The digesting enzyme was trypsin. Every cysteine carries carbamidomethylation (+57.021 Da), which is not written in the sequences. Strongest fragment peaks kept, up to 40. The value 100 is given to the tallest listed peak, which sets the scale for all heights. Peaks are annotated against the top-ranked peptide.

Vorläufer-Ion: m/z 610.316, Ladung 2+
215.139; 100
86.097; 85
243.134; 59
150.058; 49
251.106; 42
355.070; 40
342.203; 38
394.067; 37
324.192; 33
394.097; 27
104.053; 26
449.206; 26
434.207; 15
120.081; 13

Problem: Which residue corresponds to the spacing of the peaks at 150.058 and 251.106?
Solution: Between the peaks lies a gap of 101.048, matching threonine (T), for which the residue mass is 101.048.

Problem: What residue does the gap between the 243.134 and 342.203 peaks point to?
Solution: Gap 99.069: valine (V), residue mass 99.068.

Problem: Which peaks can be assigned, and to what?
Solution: {"y1": 150.058, "y2": 251.106, "y4": 449.206, "b2": 243.134, "b3": 342.203, "b3-H2O": 324.192, "a2": 215.139, "imm. L/I": 86.097, "imm. M": 104.053}

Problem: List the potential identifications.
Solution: EIVLTQSPTTM
Conf.: high, 99%
Alternative assignments: none found

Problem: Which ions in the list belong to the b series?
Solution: b2 and b3.

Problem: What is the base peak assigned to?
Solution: The ion observed at m/z 215.139 is a2. It represents the first 2 residues (EI), charge 1+, minus CO.